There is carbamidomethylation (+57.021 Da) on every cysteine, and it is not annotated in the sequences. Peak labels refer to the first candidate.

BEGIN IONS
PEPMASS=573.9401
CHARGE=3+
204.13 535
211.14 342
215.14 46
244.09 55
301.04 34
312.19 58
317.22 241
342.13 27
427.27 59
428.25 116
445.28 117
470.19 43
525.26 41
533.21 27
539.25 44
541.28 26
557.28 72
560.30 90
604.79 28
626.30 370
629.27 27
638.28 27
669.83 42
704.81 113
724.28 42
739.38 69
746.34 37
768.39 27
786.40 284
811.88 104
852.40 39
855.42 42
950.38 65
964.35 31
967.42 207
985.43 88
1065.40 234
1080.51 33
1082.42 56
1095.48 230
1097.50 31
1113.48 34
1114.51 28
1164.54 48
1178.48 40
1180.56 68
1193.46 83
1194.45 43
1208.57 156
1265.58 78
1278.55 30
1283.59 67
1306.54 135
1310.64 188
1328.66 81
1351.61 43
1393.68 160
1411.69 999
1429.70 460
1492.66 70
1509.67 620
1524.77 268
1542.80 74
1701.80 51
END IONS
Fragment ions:
y2 +GK	204.13
y3 +L	317.22
y4 +Q	445.28
y5 +D	560.30
y7 +PE	786.40
y12	1351.61
y13(2+) +G	704.81
y14 +T	1509.67
y15(2+) +I	811.88
b2 +PI	211.14
b3 +T	312.19
b12(2+)	638.28
y4-18	427.27
y4-17	428.25
y7-18	768.39
y8-98	855.42
y13-98	1310.64
y14-98	1411.69
y14-17	1492.66
y14-18(2+)	746.34
y15-98	1524.77
b12-18(2+)	629.27
precursor-98(3+)	541.28
internal IT	215.14
internal DQ	244.09
internal PED	342.13
internal PEDQ	470.19
Putative peptide: PITGGNARS[Phospho]PEDQLGK
Conf.: 99%
Chemical formula: C68H115N22O28P | Calculated monoisotopic mass: 1718.7989 Da | Mass error: -0.2 ppm | Share of listed intensity explained: 57% | From protein: Protein TASOR (TASOR, Q9UK61) | Location: 919-934 | Species: Homo sapiens | Neutral mass: 1718.798 Da | Peptide ends: one end was not made by the enzyme | Order taken from the database: G5-S9, P10-E11, G15-K16

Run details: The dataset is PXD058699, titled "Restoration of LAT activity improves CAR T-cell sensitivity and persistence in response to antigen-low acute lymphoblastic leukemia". The sample comes from Homo sapiens. The enzyme used for digestion was trypsin. The mass spectrometer was Q Exactive HF-X. Fragment peaks have been charge-reduced to 1+ wherever their charge could be determined.